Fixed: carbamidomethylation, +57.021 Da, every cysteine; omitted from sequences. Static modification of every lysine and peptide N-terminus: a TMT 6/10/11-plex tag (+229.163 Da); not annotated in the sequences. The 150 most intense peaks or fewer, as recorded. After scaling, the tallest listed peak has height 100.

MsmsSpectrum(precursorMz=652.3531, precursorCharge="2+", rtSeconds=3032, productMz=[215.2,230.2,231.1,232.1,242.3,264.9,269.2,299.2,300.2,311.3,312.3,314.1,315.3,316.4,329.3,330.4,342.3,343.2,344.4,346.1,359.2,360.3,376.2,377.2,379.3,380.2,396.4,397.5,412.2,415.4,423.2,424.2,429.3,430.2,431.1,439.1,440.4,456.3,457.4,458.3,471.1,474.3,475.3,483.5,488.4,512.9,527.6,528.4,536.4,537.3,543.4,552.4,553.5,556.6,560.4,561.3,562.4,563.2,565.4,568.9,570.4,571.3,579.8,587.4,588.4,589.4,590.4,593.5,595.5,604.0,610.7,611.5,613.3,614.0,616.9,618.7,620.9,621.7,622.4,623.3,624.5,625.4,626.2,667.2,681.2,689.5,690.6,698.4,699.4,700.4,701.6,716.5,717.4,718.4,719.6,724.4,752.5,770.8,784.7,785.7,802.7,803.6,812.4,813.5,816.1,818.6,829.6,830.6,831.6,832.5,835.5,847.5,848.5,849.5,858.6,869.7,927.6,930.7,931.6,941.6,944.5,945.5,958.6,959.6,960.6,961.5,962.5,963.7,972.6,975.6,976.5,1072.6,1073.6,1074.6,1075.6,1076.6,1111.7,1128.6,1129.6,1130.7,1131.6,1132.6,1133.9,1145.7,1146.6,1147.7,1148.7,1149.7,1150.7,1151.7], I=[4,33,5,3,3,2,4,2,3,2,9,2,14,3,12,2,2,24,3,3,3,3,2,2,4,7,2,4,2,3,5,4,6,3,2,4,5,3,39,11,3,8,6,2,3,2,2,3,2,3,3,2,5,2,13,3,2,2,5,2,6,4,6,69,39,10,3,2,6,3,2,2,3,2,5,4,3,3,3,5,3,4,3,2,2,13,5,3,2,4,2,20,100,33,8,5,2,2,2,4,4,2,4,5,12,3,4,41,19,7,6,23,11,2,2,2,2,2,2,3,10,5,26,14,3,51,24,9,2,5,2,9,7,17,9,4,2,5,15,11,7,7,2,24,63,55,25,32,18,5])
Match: LNMELQNGR
Confidence: almost certain, 99%
PTMs: only the fixed ones; Chemical formula: C51[13C]4H95N16[15N]O17S; Calculated mass: 1302.6917 Da; Neutral mass: 1302.692 Da
Fragment matches:
| m/z | ion |
|---|---|
| 717.4 | b4 |
| 587.4 | y5 |
| 961.5 | y8 |
| 830.6 | b5 |
| 457.4 | b2 |
| 718.4 | b4 13C |
| 958.6 | b6 |
| 962.5 | y8 13C |
| 343.2 | b1 |
| 847.5 | y7 |
| 716.5 | y6 |
| 831.6 | b5 13C |
| 1129.6 | b8 |
| 315.3 | a1 |
| 959.6 | b6 13C |
| 689.5 | a4 |
| 560.4 | a3 |
| 329.3 | y3-NH3 |
| 458.3 | b2 13C |
| 848.5 | y7 13C |
| 1130.7 | b8 13C |
| 944.5 | y8-NH3 |
| 1072.6 | b7 |
| 474.3 | y4 |
| 1073.6 | b7 13C |
| 813.5 | b5-NH3 |
| 440.4 | b2-NH3 |
| 945.5 | y8-NH3 13C |
| 700.4 | b4-NH3 |
| 941.6 | b6-NH3 |
| 698.4 | y6-H2O |
| 1111.7 | b8-H2O |
| 701.6 | b4-NH3 13C |

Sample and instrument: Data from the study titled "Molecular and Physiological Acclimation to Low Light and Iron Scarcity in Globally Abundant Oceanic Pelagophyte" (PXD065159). This sample is of Pelagomonas calceolata origin. The study examines how the marine pelagophyte Pelagomonas calceolata acclimates to combined iron and light limitation. Cultures grown at high or low light and iron replete, deplete, or iron-resupplied were sampled at day and night for TMT-labelled proteomics, pooled into five TMT 10-plex sets with internal reference channels and fractionated by high-pH chromatography. Cell pellets lysed, proteins reduced, alkylated, trypsin digested, C18 desalted, TMT10plex labelled with pooled reference channels, five sets fractionated by high-pH C18 and analysed on an LTQ Orbitrap Velos. The protein sample was treated with trypsin for digestion. Mass spectrometer LTQ Orbitrap Velos, fragmentation CID. Low-resolution MS/MS; allow 0.5 m/z on fragment masses.